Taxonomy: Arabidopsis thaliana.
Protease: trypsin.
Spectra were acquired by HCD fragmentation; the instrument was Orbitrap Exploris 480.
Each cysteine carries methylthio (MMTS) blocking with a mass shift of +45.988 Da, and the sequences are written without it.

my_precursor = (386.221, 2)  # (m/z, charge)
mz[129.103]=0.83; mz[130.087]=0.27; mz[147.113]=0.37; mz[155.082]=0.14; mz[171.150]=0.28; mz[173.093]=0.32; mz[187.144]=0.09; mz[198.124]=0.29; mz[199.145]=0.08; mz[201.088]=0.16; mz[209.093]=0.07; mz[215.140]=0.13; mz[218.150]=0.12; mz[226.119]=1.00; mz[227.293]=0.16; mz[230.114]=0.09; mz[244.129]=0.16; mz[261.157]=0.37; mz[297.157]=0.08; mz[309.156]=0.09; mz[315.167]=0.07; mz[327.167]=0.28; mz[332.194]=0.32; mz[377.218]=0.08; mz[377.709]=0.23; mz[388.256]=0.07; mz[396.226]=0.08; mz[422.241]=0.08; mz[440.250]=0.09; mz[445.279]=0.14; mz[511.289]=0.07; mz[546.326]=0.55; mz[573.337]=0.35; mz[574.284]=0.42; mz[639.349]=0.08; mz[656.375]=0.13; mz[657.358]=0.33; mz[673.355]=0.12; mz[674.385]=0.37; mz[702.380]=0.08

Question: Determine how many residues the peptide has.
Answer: 7 residues in total.

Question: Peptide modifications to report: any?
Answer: Negative.

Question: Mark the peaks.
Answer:
ion	m/z
y(1)-H2O+	129.103
y(1)-NH3+	130.087
y(1)+	147.113
int. TL-CO	187.144
a(2)+	198.124
b(2)-NH3+	209.093
int. TL	215.140
b(2)+	226.119
int. QT	230.114
y(2)-NH3+	244.129
y(2)+	261.157
b(3)-H2O+	309.156
y(3)-NH3+	315.167
b(3)+	327.167
y(3)+	332.194
parent-H2O++	377.218
parent-NH3++	377.709
b(4)-H2O+	422.241
b(4)+	440.250
y(4)+	445.279
b(5)+	511.289
y(5)+	546.326
y(6)-H2O+	656.375
y(6)-NH3+	657.358
y(6)+	674.385

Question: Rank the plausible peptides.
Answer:
* PQTLANK 0.99

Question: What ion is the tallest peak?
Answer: The signal at m/z 226.119 is annotated b(2)+: the first 2 residues (PQ), charge 1+.

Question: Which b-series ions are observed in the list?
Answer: b2, b3, b4 and b5.

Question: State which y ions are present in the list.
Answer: y1, y2, y3, y4, y5 and y6.